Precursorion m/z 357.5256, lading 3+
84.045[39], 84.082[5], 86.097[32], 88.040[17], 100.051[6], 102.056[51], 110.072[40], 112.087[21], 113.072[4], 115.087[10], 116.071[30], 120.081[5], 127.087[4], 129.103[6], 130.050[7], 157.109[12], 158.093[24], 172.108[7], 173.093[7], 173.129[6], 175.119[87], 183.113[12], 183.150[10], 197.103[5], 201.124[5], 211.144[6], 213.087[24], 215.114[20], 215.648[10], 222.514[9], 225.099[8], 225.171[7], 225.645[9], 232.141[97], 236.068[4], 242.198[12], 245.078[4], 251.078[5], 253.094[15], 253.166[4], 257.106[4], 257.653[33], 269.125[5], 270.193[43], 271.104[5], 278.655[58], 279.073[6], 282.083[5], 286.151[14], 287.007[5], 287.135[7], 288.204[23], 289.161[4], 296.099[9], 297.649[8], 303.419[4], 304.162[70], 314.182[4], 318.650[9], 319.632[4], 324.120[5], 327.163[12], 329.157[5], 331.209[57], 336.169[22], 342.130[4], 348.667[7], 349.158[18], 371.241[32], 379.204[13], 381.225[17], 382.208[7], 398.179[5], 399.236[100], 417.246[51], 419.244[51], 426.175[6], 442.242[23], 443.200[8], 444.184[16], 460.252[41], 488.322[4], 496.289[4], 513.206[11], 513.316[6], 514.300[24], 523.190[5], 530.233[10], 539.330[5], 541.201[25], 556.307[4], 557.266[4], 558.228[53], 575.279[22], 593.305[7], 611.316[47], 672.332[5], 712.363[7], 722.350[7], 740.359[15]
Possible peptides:
#1 RLEPDEVGR (99%)
Molecular formula: C44H75N15O16
Precursor mass error: +3.1 ppm
Precursor neutral mass: 1069.555 Da
Order not shown by the fragments: R1-L2
Peak assignments:
ion	m/z
y1	175.119
y2	232.141
y3	331.209
y4	460.252
y5	575.279
y6	672.332
b2	270.193
b3	399.236
b4	496.289
b5	611.316
b6	740.359
y1-H2O	157.109
y1-NH3	158.093
y2-NH3	215.114
y3-NH3	314.182
y4-H2O	442.242
y5-H2O	557.266
b2-NH3	253.166
b2-NH3²⁺	127.087
b3-H2O	381.225
b3-NH3	382.208
b5-H2O	593.305
b5-NH3²⁺	297.649
b6-H2O	722.350
a2	242.198
a3	371.241
a6	712.363
internal PD	213.087
internal DE	245.078
internal EPD-H2O	324.120
internal EPD	342.130
Imm-E-H2O	84.045
Imm-L/I	86.097
Imm-D	88.040
Imm-E	102.056
Imm-R-NH3	112.087
Another precursor seems to contribute: DGRDNPLER (3+), giving y2 304.162, b3 329.157, y3 417.246, b4 444.184, y4 514.300, b5 558.228

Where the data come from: In terms of species, the sample is from Candidatus Nitrospira inopinata. Enzyme: trypsin. Instrument = Q Exactive HF; fragmentation = HCD.